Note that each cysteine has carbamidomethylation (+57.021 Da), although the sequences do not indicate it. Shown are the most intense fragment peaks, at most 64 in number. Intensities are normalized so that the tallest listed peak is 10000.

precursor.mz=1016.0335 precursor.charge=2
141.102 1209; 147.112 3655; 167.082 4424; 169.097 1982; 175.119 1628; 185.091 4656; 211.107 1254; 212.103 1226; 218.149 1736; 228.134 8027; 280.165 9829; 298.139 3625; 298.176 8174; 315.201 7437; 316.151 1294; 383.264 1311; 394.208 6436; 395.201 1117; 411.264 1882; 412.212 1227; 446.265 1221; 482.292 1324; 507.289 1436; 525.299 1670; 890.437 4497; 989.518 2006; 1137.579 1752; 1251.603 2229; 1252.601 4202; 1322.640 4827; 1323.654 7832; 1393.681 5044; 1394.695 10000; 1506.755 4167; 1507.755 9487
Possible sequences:
1. INPSILAADFVNMQADLAK (99%)
Mods: none | Calculated mass: 2030.0507 Da | Explained intensity: 50% | Bond coverage: 11 of 18 | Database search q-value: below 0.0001 | Measured neutral mass: 2030.052 Da | Residues the ladder does not order: I1-N2, P3-S4, D9-F10, N12-A15, D16-L17
Peak assignments: y1 = 147.112, b2-NH3 = 211.107, y2 = 218.149, b2 = 228.134, int. PSI-H2O = 280.165, int. PSI = 298.176, b4-H2O = 394.208, b4 = 412.212, y4 = 446.265, b5-H2O = 507.289, b5 = 525.299, y8 = 890.437, y9 = 989.518, y11 = 1251.603, y12 = 1322.640, y13 = 1393.681, y14 = 1506.755

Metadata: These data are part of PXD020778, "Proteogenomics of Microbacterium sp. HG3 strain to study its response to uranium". Biological source: Microbacterium sp. Sample details: strain: HG3. Protease for the digest: trypsin. Mass spectrometer used: Q Exactive HF.